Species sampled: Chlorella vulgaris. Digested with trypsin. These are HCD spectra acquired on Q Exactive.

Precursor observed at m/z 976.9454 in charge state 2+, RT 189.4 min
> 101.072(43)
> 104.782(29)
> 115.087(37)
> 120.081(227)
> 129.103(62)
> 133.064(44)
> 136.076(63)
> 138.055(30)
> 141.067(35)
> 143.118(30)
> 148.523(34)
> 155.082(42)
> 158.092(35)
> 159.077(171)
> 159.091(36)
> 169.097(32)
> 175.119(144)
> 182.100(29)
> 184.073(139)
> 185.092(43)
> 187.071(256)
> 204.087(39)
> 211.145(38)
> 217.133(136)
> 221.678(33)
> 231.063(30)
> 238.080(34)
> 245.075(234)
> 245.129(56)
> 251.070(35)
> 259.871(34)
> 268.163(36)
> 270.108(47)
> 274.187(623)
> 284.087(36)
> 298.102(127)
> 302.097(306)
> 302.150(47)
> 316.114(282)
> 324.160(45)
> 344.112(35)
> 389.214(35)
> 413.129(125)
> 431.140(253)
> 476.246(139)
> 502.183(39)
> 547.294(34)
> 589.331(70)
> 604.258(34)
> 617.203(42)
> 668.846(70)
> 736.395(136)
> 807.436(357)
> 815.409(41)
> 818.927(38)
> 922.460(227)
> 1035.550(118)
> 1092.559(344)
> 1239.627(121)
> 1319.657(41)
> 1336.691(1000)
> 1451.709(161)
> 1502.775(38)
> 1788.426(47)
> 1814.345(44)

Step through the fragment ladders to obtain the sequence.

Neutral precursor mass: 1951.876 Da, from m/z 976.9454 at charge 2+.

Series: y; read from: C-terminus; start: water plus a proton (19.018):
y1 175.119: +156.101 = R
y2 274.187: +99.068 = V
y3 389.214: +115.027 = D
y4 476.246: +87.032 = S
y5 589.331: +113.085 = L/I
y6 736.395: +147.064 = F
y7 807.436: +71.041 = A
y8 922.460: +115.024 = D
y9 1035.550: +113.090 = L/I
y10 1092.559: +57.009 = G
y11 1239.627: +147.068 = F
y12 1336.691: +97.064 = P
y13 1451.709: +115.018 = D
From the last y ion to the whole peptide (MH+): 501.17 = an unassigned stretch

Series: b; read from: N-terminus; start: a proton (1.007):
b ion 187.071: +186.064 = perhaps W, or A + D, or E + G (order unknown)
b ion 302.097: +115.026 = D
b ion 431.140: +129.043 = E
b ion 502.183: +71.043 = A
b ion 617.203: +115.020 = D

So far the sequence reads [gap 186.064]DEADPFGLDAFLSDVR, with masses in place of the unread parts. L stands for leucine or isoleucine, which have the same mass.

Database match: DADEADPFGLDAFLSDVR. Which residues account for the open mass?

The gap of 186.064 is DA, calculated 186.064.
Calculated mass 1951.880 Da; observed 1951.876 Da.

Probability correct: 0.99
Assigned peaks:
1336.691: y12
274.187: y2
807.436: y7
1092.559: y10
302.097: b3
316.114: int ADE
187.071: b2
431.140: b4
245.075: int DE
120.081: F immonium
922.460: y8
159.077: a2
1451.709: y13
175.119: y1
476.246: y4
736.395: y6
217.133: int PF-CO
298.102: int ADE-H2O
413.129: b4-H2O
1239.627: y11
1035.550: y9
589.331: y5
668.846: y12²⁺
245.129: int PF
302.150: int PFG
617.203: b6
1319.657: y12-NH3
502.183: b5
284.087: b3-H2O
158.092: y1-NH3
389.214: y3